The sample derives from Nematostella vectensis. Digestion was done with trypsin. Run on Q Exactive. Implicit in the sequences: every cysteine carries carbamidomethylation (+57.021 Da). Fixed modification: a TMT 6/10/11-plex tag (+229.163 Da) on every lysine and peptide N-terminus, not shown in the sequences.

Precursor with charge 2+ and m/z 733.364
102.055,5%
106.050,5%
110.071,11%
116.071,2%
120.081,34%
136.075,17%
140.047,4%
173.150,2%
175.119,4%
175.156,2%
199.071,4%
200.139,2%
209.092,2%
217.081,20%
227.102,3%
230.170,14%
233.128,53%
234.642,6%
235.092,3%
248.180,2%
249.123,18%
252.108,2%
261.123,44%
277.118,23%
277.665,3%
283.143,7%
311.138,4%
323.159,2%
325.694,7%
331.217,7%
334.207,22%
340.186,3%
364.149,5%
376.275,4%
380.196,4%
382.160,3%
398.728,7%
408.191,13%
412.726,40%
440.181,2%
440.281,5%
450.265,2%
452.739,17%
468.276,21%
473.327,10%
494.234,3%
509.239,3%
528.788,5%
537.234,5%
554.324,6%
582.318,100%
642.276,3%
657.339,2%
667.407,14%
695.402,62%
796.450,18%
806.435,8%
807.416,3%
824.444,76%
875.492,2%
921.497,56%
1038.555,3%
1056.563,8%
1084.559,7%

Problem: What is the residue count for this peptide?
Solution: Residues: 10.

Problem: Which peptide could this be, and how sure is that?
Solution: THNLEPYFES
Confidence: 0.99

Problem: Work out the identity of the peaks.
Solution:
102.055	imm E
106.050	y1
110.071	imm H
120.081	imm F
136.075	imm Y
209.092	int. EP-H2O
217.081	y2-H2O
227.102	int. EP
230.170	tag ion
233.128	int. PY-CO
235.092	y2
249.123	int. FE-CO
252.108	int. HN
261.123	int. PY
277.118	int. FE
283.143	int. YF-CO
311.138	int. YF
331.217	b1
340.186	int. LEP
364.149	y3-H2O
382.160	y3
408.191	int. PYF
412.726	b5 2+
440.181	int. YFE
440.281	a2
450.265	b2-H2O
452.739	b6-NH3 2+
468.276	b2
494.234	int. HNLE
537.234	int. EPYF
554.324	a3
582.318	b3
642.276	y5
667.407	a4
695.402	b4
796.450	a5
806.435	b5-H2O
807.416	b5-NH3
824.444	b5
921.497	b6
1056.563	a7
1084.559	b7

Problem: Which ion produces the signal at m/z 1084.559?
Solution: The peak at m/z 1084.559 comes from b7, that is, the first 7 residues (THNLEPY), charge 1+.

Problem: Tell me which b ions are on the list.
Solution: b1, b2, b3, b4, b5, b6 and b7.